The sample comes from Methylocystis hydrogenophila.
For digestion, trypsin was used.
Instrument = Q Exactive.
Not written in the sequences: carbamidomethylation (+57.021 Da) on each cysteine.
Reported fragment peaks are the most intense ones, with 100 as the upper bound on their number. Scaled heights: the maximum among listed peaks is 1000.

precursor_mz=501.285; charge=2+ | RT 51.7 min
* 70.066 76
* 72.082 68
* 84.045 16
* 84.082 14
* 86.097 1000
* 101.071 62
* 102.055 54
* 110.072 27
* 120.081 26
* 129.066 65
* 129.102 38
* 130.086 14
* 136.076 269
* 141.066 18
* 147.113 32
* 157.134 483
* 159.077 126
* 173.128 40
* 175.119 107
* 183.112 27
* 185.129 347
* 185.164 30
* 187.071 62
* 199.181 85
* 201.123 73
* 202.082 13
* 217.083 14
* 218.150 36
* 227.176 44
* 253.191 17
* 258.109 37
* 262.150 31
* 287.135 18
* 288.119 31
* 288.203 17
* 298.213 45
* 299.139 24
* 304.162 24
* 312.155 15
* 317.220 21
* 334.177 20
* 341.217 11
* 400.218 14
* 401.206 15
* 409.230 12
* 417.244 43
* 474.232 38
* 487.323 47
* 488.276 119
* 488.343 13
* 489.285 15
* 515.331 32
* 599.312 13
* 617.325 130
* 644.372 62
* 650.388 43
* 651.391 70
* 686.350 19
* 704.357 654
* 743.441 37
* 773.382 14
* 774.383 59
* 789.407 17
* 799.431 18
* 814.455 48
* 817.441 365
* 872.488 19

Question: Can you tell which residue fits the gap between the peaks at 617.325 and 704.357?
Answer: Gap of 87.032 observed, consistent with residue mass 87.032 for serine (S).

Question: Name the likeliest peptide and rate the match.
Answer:
#1 ALISEAIER | 99%

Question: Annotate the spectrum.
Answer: 84.045 E-H2O immonium, 86.097 L/I immonium, 102.055 E immonium, 157.134 a2, 173.128 internal IS-CO, 175.119 y1, 183.112 internal IS-H2O, 185.129 b2, 199.181 internal LI-CO, 201.123 internal IS, 217.083 internal SE, 227.176 internal LI, 287.135 y2-NH3, 288.119 internal SEA, 298.213 b3, 304.162 y2, 400.218 y3-NH3, 401.206 internal ISEA, 417.244 y3, 599.312 y5-H2O, 617.325 y5, 686.350 y6-H2O, 704.357 y6, 799.431 y7-H2O, 817.441 y7

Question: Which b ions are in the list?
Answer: b2 and b3.